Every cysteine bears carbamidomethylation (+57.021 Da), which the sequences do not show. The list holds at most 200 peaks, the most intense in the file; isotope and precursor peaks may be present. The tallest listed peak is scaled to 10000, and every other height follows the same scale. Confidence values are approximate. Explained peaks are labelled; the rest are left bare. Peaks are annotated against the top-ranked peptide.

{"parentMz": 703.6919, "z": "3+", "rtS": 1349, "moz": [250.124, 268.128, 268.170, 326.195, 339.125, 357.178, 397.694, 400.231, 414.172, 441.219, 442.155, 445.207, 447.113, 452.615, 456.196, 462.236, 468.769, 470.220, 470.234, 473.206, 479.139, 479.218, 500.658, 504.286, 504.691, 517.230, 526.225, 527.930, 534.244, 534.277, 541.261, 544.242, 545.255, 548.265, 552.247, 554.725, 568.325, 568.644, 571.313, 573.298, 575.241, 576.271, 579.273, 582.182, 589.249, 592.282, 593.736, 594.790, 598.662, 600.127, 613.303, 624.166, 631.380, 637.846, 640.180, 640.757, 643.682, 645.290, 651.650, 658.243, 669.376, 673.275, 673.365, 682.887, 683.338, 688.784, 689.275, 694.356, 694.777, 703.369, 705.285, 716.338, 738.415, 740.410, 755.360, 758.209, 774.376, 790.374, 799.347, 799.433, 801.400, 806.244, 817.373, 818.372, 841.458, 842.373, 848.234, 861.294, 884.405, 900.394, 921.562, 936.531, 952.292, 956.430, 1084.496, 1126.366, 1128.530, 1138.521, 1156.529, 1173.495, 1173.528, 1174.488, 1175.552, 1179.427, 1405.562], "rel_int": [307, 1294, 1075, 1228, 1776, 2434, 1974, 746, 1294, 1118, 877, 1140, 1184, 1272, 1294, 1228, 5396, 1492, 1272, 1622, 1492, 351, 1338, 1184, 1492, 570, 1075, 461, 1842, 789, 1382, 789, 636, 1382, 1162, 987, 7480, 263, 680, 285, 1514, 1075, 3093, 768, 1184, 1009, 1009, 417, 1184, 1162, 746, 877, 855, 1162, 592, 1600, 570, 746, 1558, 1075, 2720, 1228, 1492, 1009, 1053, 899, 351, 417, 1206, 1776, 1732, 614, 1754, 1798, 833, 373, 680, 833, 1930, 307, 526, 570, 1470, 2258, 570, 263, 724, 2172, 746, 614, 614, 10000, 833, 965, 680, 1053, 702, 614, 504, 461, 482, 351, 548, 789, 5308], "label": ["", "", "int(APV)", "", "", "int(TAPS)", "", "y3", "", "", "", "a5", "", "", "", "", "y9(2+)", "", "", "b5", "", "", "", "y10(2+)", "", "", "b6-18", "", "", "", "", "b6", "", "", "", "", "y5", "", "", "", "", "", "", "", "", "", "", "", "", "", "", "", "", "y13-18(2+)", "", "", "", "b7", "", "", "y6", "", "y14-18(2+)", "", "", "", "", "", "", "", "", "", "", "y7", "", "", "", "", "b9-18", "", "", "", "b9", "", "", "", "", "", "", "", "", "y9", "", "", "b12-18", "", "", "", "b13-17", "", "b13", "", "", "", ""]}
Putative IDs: {"DTGQAATTAPSTAPVATPAPQR": 0.90}
Modified residues: none
Calculated mass: 2108.0498 Da
Precursor error: +1.9 ppm
Share of listed intensity explained: 34%
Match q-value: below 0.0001
Taxon: Brucella abortus
Residues the ladder does not order: D1-A5, T8-A9, P10-T12, P14-V15, P18-A19, P20-R22

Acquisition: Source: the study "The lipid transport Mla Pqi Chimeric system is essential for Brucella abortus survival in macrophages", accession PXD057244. Species sampled: Brucella abortus. The study characterises Mpc, a lipid transport complex with homology to the Mla and Pqi systems, in Brucella abortus, looking at its roles in envelope stress tolerance, macrophage survival and outer membrane vesicle lipid composition. This proteomics dataset is a Strep-tag pull-down of MpcA from a strain carrying chromosomal MpcA-StrepTag, used to identify its interaction partners. Sample details: material: cell lysate; extract: Strep-tag affinity pull-down of MpcA (MagStrep XT beads). Protein digestion was performed with trypsin. Instrument: timsTOF Pro.